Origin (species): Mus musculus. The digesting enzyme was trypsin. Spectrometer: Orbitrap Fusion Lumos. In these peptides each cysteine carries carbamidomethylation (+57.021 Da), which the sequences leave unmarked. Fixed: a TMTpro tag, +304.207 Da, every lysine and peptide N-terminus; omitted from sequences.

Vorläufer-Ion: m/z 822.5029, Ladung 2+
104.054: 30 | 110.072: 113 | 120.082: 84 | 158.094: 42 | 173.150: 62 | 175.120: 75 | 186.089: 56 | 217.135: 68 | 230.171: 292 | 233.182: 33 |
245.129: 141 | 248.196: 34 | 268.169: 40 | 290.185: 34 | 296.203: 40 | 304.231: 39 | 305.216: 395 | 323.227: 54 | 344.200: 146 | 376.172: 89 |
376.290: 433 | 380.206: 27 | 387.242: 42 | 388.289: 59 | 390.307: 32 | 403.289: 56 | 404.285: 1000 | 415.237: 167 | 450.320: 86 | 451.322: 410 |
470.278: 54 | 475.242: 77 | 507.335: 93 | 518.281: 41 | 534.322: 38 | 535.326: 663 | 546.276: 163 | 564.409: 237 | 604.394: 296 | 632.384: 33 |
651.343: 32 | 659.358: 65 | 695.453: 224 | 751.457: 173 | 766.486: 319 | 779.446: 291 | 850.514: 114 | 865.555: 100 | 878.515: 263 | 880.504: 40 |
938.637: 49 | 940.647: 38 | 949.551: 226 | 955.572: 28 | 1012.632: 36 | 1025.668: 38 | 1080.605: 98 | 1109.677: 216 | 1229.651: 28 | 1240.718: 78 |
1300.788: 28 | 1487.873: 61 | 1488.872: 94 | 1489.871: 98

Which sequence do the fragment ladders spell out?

The precursor sits at m/z 822.5029 with charge 2+, so the neutral mass is 1642.991 Da.

y fragments, read from the C-terminus, starting with one water and one proton (19.018):
y1 451.322: +432.304 = K(+304.21)
y2 564.409: +113.087 = L/I
y3 695.453: +131.044 = M
y4 766.486: +71.033 = A
y5 865.555: +99.069 = V
y6 1012.632: +147.077 = F
y7 1109.677: +97.045 = P
y8 1240.718: +131.041 = M
Last y ion to MH+: 403.28 = V with the terminal +304.21

b-ion ladder, read starting at the N-terminus, from a single proton (1.007):
b1 404.285: +403.278 = V with the terminal +304.21
b2 535.326: +131.041 = M
b3 632.384: +97.058 = P
b4 779.446: +147.062 = F
b5 878.515: +99.069 = V
b6 949.551: +71.036 = A
b7 1080.605: +131.054 = M
MH+ less water exceeds the last b ion by 545.38, corresponding to a gap (could be K(+304.21) + L/I, in either order)

The assignment is VMPFVAMIK, and calculation gives its mass as 1642.980 Da. The mass differences alone cannot distinguish L from I.

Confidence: 0.99
Interpreted peaks: {"y(1)": 451.322, "y(2)": 564.409, "y(3)": 695.453, "y(4)": 766.486, "y(5)": 865.555, "y(6)": 1012.632, "y(7)": 1109.677, "y(8)": 1240.718, "b(1)": 404.285, "b(2)": 535.326, "b(3)": 632.384, "b(4)": 779.446, "b(5)": 878.515, "b(6)": 949.551, "b(7)": 1080.605, "a(1)": 376.290, "a(2)": 507.335, "a(3)": 604.394, "a(4)": 751.457, "int. PF-CO": 217.135, "int. PF": 245.129, "int. PFV": 344.200, "int. MPF": 376.172, "int. PFVA": 415.237, "int. MPFV": 475.242, "int. PFVAM": 546.276, "int. PFVAMI": 659.358, "M immonium": 104.054, "F immonium": 120.082, "whole tag": 305.216}